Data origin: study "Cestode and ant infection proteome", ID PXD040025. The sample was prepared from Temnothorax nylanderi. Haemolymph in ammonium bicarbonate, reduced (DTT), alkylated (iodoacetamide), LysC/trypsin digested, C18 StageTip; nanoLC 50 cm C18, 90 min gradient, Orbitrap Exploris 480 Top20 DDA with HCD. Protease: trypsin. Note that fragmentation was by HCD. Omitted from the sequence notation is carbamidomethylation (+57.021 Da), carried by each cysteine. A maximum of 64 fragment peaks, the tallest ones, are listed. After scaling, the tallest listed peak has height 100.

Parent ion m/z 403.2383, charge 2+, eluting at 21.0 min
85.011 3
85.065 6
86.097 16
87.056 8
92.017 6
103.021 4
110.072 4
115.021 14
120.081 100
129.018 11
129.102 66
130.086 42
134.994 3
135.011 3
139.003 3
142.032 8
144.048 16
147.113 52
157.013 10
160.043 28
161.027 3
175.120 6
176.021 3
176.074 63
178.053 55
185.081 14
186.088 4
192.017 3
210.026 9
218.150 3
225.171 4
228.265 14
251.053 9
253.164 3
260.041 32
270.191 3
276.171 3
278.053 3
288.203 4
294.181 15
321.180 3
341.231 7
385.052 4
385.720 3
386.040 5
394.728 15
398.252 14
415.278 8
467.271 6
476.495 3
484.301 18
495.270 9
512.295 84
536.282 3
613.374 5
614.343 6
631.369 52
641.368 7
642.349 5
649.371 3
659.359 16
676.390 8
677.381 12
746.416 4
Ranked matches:
- RLAGNFK | high, 99%
Modified residues: none
Molecular formula: C36H60N12O9
Precursor mass error: +1.8 ppm
Explained intensity: 56%
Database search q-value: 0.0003
Observed mass: 804.462 Da
Annotated peaks:
85.011 3 unassigned
85.065 6 unassigned
86.097 16 imm. L/I
87.056 8 imm. N
92.017 6 unassigned
103.021 4 unassigned
110.072 4 unassigned
115.021 14 unassigned
120.081 100 imm. F
129.018 11 unassigned
129.102 66 y1-H2O
130.086 42 y1-NH3
134.994 3 unassigned
135.011 3 unassigned
139.003 3 unassigned
142.032 8 unassigned
144.048 16 unassigned
147.113 52 y1
157.013 10 unassigned
160.043 28 unassigned
161.027 3 unassigned
175.120 6 unassigned
176.021 3 unassigned
176.074 63 unassigned
178.053 55 unassigned
185.081 14 unassigned
186.088 4 unassigned
192.017 3 unassigned
210.026 9 unassigned
218.150 3 unassigned
225.171 4 unassigned
228.265 14 unassigned
251.053 9 unassigned
253.164 3 b2-NH3
260.041 32 unassigned
270.191 3 b2
276.171 3 y2-H2O
278.053 3 unassigned
288.203 4 unassigned
294.181 15 y2
321.180 3 b6-H2O 2+
341.231 7 b3
385.052 4 unassigned
385.720 3 unassigned
386.040 5 unassigned
394.728 15 prec-NH3 2+
398.252 14 b4
415.278 8 unassigned
467.271 6 unassigned
476.495 3 unassigned
484.301 18 a5
495.270 9 b5-NH3
512.295 84 b5
536.282 3 y5
613.374 5 unassigned
614.343 6 unassigned
631.369 52 a6
641.368 7 unassigned
642.349 5 unassigned
649.371 3 y6
659.359 16 b6
676.390 8 unassigned
677.381 12 unassigned
746.416 4 unassigned